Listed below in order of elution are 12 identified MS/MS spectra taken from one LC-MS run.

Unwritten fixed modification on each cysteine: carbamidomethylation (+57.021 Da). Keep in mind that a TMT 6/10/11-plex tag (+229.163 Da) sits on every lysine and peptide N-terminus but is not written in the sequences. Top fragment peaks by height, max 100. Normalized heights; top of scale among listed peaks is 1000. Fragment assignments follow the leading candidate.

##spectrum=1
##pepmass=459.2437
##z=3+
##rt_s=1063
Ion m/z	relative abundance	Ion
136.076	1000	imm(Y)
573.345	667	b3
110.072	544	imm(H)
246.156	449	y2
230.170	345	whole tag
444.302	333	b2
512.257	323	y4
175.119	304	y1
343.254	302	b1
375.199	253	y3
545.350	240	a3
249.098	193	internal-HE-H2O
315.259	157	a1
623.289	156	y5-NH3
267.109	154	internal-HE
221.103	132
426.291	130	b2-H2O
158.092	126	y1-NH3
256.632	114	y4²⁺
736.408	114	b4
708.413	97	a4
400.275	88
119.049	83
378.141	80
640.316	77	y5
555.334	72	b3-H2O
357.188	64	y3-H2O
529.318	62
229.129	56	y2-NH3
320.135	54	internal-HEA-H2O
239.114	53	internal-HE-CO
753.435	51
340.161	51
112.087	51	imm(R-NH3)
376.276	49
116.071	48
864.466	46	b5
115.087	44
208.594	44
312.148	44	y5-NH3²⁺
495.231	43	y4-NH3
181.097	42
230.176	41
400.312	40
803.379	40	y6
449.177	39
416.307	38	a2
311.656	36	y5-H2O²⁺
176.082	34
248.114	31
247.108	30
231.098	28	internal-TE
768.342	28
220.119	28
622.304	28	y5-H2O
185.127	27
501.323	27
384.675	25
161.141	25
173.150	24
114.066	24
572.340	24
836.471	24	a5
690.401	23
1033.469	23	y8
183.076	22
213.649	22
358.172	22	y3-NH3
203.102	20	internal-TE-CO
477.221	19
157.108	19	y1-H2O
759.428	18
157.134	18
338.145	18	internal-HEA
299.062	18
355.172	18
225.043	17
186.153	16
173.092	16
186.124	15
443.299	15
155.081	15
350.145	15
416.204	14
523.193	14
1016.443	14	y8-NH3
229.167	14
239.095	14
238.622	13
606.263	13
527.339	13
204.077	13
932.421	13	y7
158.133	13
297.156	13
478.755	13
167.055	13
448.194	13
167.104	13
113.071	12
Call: ITEYQHEAR
Certainty: 0.99
Other contenders: none found
Precursor mass error: -0.1 ppm
Bonds covered: 8 of 8
Species: Homo sapiens
Residues whose order the peaks leave open: none

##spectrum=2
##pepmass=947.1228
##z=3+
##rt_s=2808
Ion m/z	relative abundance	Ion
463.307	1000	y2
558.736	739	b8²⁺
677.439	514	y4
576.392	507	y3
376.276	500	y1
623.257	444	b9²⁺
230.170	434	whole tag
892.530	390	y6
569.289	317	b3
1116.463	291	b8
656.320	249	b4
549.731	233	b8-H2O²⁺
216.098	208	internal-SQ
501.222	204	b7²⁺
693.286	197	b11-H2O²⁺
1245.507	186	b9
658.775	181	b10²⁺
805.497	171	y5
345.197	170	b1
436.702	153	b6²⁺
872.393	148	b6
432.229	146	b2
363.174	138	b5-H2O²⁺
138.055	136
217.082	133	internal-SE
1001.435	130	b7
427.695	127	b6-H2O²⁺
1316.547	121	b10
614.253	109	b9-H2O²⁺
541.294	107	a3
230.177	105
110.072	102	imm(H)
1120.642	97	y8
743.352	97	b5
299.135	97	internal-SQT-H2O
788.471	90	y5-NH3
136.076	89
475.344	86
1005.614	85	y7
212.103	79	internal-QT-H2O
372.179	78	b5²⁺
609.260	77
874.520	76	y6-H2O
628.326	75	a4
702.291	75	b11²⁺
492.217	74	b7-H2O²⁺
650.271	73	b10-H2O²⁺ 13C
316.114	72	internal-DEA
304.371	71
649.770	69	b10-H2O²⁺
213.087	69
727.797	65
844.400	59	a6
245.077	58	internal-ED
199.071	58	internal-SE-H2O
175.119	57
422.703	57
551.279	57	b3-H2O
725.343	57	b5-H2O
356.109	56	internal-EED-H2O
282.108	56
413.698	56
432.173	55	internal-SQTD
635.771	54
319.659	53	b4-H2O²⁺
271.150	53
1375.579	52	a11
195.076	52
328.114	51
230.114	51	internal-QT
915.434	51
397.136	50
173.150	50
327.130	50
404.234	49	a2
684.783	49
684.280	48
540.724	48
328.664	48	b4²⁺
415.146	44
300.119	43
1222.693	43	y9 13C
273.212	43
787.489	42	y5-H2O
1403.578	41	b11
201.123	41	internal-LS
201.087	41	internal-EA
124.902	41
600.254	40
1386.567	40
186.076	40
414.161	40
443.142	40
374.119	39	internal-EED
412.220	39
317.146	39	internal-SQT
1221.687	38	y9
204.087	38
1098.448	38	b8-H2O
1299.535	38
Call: DSHSSEEDEASSQTDLSQTISK
Certainty: 0.99
Other contenders: none found
Precursor mass error: +2.0 ppm
Bonds covered: 20 of 21
Species: Homo sapiens
Residues whose order the peaks leave open: S12-Q13

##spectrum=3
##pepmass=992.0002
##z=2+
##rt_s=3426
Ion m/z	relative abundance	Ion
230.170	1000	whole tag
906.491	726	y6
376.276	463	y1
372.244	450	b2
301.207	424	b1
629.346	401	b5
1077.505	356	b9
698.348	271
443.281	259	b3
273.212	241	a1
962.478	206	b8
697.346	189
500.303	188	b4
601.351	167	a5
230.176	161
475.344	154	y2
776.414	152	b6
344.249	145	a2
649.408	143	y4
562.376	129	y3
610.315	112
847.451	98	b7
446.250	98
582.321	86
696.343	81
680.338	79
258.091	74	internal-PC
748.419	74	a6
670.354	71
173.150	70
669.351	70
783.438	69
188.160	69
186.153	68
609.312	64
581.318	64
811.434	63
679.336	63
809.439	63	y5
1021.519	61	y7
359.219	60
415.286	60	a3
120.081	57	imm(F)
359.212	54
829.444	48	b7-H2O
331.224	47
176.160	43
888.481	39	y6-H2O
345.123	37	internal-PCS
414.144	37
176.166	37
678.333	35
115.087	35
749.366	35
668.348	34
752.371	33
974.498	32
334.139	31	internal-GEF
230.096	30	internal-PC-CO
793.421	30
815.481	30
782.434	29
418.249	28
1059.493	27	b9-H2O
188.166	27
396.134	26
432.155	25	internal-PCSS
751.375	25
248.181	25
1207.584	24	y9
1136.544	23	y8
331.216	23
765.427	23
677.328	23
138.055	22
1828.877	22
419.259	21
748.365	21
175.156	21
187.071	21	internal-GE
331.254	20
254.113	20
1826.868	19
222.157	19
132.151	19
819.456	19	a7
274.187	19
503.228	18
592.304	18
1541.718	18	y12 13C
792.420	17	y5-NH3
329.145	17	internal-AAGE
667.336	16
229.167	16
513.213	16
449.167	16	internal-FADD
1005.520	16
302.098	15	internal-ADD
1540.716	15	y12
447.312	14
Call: AAAGEFADDPCSSVK
Certainty: 0.99
Other contenders: none found
Precursor mass error: +1.9 ppm
Bonds covered: 14 of 14
Species: Homo sapiens
Residues whose order the peaks leave open: none

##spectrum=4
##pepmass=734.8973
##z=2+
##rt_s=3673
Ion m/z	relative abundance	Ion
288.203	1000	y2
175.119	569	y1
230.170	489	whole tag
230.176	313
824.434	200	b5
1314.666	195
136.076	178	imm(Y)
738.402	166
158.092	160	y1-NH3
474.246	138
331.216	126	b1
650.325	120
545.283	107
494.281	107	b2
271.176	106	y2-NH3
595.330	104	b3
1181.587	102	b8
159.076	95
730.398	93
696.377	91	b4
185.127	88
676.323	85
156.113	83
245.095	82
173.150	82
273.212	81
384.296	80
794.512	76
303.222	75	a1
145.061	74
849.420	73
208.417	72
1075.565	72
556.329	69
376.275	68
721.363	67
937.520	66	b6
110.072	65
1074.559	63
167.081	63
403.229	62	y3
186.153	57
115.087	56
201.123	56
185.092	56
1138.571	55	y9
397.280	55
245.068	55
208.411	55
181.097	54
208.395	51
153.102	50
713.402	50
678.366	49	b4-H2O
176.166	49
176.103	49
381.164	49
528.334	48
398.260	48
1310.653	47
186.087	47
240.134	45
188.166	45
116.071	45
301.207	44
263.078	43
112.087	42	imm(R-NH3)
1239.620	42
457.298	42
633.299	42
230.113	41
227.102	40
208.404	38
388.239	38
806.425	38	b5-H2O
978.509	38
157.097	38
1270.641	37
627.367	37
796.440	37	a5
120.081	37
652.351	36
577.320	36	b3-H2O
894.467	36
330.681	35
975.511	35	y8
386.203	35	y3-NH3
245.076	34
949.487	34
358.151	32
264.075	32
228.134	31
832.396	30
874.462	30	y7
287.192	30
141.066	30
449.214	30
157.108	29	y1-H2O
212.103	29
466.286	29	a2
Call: TYTTQLEDLR
Certainty: 0.99
Other contenders: none found
Precursor mass error: +1.9 ppm
Bonds covered: 9 of 9
Species: Homo sapiens
Residues whose order the peaks leave open: none

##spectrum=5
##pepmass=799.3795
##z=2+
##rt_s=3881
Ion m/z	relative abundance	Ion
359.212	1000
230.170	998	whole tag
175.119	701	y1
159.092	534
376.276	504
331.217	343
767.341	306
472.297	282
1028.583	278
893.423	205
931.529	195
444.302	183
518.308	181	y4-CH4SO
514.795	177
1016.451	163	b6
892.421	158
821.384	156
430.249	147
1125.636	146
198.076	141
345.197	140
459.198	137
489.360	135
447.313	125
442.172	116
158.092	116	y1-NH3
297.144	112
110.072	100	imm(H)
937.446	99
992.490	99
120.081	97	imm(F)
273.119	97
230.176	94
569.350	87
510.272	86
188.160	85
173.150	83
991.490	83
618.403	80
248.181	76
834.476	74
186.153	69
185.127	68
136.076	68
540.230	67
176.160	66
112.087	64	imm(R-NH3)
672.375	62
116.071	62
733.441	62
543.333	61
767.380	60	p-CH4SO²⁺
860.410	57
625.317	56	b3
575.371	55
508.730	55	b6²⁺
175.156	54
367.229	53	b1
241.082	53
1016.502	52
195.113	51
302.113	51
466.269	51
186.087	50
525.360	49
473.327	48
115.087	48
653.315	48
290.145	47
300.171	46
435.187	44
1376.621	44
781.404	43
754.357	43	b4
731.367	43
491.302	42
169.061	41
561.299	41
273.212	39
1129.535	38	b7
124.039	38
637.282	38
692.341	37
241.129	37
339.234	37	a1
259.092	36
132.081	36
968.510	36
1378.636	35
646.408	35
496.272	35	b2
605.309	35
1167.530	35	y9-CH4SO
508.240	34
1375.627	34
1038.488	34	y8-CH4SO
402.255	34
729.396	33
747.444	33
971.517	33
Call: HEEEFDLFM[Oxidation]R
Certainty: 0.90
Other contenders: none found
Precursor mass error: -0.1 ppm
Bonds covered: 7 of 9
Species: Homo sapiens
Residues whose order the peaks leave open: F5-D6, F8-M9
Likely also present: SNSSSEAVLGQEELSAQAK, 3+, precursor 798.42. Ions: y1 376.276, y2 447.313, y3 575.371, b4 605.309, y4 646.408, b5 692.341, y5 733.441, b6 821.384, b7 892.421, b8 991.490

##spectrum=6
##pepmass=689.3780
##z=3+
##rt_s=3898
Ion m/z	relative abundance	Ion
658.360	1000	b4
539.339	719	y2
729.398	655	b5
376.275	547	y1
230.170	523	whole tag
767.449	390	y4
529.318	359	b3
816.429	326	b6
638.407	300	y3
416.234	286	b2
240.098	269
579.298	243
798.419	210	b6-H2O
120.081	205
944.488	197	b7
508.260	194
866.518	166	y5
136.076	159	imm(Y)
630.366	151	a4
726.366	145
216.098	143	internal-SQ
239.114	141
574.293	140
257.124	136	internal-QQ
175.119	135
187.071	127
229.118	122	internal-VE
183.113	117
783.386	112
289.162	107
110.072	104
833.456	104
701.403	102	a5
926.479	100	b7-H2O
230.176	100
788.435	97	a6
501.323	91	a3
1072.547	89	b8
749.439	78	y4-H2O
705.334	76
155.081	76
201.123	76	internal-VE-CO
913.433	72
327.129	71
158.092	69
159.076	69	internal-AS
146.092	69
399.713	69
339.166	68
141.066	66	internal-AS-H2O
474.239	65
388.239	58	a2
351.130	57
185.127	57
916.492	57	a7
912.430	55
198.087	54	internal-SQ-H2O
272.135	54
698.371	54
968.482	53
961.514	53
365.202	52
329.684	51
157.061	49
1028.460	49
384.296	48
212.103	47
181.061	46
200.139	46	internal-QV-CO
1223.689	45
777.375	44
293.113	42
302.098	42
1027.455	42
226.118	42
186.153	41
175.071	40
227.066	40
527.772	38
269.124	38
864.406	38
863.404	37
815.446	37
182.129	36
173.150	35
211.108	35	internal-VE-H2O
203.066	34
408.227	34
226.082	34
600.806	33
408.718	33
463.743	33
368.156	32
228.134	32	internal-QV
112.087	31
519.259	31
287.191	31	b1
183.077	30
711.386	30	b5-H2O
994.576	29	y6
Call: GELEASQQQVEVYK
Certainty: 0.99
Other contenders: none found
Precursor mass error: +1.2 ppm
Bonds covered: 13 of 13
Species: Homo sapiens
Residues whose order the peaks leave open: none
Likely also present: YDAFGEDSSSAMGVENR, 3+, precursor 688.64. Ions: y1 175.119, y2 289.162, b2 508.260, y5 574.293, b3 579.298, y6 705.334, b4 726.366, b5 783.386, y8 863.404, b6 912.430, b7 1027.455

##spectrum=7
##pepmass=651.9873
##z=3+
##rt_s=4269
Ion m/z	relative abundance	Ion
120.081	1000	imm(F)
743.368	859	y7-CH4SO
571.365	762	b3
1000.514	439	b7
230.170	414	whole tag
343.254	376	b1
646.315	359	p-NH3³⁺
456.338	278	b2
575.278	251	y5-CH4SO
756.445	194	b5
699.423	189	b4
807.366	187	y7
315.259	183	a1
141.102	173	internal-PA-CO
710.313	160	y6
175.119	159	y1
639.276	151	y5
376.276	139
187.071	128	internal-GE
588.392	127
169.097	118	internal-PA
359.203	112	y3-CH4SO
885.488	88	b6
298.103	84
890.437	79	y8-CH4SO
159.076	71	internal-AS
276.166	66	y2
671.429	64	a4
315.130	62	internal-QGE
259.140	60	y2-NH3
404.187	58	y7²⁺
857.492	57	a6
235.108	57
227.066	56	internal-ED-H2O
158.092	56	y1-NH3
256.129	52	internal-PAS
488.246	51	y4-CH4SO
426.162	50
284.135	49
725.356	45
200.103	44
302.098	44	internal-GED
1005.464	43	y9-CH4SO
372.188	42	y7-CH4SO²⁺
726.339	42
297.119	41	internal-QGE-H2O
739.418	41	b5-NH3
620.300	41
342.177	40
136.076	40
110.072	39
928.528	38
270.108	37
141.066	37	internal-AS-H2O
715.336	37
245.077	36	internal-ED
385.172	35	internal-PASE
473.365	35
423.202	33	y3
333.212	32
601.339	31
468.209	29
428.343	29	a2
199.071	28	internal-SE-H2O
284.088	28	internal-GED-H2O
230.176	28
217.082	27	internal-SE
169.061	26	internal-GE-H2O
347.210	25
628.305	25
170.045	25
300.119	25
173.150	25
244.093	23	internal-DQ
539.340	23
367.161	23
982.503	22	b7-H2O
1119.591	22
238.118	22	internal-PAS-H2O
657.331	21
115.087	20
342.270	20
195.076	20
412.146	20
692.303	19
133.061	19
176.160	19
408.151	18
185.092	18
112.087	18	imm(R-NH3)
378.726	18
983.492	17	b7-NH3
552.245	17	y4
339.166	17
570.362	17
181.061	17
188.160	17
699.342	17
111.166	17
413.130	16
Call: ILDQGEDFPASEM[Oxidation]TR
Certainty: 0.99
Other contenders: none found
Precursor mass error: +2.5 ppm
Bonds covered: 14 of 14
Species: Homo sapiens
Residues whose order the peaks leave open: none

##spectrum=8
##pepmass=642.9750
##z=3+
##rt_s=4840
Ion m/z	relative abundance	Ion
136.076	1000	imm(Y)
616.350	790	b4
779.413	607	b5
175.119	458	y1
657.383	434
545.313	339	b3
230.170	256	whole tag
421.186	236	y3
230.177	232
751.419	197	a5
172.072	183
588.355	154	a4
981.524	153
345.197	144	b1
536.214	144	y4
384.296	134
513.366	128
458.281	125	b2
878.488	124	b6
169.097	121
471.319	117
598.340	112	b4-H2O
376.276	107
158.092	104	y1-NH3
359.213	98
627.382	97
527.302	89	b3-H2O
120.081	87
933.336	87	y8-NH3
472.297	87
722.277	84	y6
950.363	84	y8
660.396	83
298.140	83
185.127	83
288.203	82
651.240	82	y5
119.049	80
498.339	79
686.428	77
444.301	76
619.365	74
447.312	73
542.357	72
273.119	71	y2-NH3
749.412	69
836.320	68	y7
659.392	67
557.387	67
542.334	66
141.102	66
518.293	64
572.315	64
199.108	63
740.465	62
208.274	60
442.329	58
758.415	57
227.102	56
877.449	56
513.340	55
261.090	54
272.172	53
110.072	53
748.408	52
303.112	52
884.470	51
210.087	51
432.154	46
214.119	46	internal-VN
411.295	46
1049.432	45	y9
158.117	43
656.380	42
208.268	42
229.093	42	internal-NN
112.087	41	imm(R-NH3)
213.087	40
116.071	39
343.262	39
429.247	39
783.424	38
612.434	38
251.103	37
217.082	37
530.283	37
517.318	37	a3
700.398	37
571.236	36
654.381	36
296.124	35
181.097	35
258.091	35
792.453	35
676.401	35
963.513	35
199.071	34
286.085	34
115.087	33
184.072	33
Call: DLSAYVVNNADDMDR
Certainty: 0.99
Other contenders: none found
Precursor mass error: +2.1 ppm
Bonds covered: 13 of 14
Species: Homo sapiens
Residues whose order the peaks leave open: M13-D14

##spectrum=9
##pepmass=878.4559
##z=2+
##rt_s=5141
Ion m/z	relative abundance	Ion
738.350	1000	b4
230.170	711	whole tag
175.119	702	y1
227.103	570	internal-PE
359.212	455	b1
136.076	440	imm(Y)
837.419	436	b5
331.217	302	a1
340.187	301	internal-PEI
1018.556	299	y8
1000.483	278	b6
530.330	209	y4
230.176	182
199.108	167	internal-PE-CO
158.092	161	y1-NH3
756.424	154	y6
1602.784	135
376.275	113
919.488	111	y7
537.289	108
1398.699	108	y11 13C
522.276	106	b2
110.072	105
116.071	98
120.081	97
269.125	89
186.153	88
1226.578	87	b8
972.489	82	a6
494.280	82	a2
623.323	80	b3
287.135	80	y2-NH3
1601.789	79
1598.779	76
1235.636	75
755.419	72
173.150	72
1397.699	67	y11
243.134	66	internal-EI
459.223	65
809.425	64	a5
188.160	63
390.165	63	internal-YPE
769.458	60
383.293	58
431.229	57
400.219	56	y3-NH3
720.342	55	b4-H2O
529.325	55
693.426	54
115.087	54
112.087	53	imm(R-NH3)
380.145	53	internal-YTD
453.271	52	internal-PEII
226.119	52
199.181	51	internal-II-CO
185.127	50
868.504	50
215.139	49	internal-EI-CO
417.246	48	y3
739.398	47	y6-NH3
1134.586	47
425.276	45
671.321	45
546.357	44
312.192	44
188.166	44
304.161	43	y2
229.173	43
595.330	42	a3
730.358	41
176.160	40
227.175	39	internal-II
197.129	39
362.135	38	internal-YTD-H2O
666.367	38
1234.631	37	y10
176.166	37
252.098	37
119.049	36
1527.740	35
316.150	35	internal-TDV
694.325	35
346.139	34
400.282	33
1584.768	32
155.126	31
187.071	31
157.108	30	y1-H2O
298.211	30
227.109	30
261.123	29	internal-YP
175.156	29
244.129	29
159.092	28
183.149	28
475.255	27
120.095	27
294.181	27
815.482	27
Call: EYTDVYPEIIER
Certainty: 0.99
Other contenders: none found
Precursor mass error: +2.4 ppm
Bonds covered: 10 of 11
Residues whose order the peaks leave open: P7-E8

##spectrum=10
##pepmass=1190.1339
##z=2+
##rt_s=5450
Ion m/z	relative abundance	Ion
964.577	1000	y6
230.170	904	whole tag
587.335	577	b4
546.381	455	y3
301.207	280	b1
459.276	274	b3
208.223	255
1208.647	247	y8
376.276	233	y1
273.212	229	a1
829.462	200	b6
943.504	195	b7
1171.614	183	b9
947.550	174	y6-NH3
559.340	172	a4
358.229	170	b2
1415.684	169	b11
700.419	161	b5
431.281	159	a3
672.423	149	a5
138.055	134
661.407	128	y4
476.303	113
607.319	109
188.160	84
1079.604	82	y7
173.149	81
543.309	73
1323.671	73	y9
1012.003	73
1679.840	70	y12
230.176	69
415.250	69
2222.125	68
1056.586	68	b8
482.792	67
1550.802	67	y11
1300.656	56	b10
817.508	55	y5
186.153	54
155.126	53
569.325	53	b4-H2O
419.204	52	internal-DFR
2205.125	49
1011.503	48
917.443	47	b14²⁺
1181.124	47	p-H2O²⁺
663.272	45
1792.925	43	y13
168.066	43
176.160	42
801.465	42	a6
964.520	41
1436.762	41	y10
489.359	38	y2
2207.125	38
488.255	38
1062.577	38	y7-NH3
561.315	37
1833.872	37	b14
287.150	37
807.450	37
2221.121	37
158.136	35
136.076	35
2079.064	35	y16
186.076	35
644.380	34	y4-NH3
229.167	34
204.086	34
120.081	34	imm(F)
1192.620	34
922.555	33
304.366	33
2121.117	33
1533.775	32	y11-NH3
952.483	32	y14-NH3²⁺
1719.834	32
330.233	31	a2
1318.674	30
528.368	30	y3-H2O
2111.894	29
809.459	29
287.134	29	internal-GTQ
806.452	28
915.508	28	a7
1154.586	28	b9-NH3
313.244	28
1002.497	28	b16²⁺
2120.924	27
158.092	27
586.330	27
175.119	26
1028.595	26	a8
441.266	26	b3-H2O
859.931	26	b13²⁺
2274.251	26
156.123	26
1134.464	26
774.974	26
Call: AGTQIENIDEDFRDGLK
Certainty: 0.99
Other contenders: none found
Precursor mass error: +2.1 ppm
Bonds covered: 16 of 16
Species: Homo sapiens
Residues whose order the peaks leave open: none

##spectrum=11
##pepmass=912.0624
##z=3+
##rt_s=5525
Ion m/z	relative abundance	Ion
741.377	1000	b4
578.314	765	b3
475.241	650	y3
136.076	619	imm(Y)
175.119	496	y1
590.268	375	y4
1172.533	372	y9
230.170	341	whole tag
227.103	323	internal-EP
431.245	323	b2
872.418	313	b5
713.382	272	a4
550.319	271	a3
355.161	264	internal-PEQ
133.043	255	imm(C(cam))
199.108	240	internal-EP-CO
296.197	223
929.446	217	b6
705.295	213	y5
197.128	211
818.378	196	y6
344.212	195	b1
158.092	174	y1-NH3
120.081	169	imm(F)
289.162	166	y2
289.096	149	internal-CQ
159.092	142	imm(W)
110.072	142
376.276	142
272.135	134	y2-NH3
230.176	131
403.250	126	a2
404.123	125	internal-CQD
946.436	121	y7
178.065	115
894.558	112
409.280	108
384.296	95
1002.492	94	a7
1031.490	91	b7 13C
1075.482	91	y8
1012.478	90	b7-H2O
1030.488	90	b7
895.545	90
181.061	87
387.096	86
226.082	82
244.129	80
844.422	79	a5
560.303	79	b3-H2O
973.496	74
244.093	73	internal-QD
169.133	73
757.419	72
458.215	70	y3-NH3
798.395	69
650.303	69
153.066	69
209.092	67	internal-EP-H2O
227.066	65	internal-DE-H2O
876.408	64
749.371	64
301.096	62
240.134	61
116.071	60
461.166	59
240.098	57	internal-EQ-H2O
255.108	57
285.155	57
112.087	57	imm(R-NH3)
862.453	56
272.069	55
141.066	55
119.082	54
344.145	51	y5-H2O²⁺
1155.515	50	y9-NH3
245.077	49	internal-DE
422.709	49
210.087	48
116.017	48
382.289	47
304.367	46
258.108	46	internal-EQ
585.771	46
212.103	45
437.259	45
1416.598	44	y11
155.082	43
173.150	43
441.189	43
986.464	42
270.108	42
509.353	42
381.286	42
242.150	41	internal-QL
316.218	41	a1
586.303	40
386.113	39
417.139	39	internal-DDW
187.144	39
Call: NSFYMGTCQDEPEQLDDWNR
Certainty: 0.99
Other contenders: none found
Precursor mass error: +0.6 ppm
Bonds covered: 17 of 19
Species: Homo sapiens
Residues whose order the peaks leave open: C8-Q9, D10-E11

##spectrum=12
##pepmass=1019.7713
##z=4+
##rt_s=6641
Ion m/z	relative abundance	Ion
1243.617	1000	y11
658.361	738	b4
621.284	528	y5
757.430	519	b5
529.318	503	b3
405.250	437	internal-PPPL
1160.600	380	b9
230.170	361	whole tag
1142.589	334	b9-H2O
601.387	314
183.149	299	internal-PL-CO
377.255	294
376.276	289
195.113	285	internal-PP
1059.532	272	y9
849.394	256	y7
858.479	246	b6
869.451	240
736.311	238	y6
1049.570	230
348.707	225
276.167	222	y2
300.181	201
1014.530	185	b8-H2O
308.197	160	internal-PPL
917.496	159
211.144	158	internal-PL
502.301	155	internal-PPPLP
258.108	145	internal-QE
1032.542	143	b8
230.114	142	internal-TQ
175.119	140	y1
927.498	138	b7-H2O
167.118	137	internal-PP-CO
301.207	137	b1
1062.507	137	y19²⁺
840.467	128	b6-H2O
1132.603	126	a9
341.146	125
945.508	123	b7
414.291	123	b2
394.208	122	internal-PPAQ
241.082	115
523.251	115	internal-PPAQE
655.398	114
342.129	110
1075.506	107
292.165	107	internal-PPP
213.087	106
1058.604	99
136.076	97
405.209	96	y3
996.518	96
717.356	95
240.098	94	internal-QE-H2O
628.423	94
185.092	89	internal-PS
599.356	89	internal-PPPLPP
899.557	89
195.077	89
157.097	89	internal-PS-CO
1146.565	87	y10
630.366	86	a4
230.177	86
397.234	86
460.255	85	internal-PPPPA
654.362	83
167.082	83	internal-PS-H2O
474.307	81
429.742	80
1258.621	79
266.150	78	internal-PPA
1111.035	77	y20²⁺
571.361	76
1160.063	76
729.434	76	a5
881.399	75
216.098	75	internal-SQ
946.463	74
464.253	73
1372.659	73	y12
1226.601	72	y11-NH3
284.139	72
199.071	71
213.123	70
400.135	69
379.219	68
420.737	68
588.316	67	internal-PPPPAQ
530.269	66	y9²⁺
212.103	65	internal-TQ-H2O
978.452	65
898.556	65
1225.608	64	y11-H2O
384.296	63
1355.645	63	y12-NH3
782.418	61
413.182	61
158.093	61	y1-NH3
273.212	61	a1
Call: ALDEVTSSQPPPLPPPPPPAQETQEPSPILDSEETR
Certainty: 0.99
Other contenders: none found
Precursor mass error: +2.1 ppm
Bonds covered: 21 of 35
Species: Homo sapiens
Residues whose order the peaks leave open: P10-P16, P18-Q24, P28-I29, S32-E33

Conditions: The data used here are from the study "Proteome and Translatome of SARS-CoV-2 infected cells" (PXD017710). The sample derives from Homo sapiens. Sample details: run type: fraction series; material: cells; fraction: 2. The protease used was trypsin. How were the spectra acquired? On Q Exactive HF, using HCD.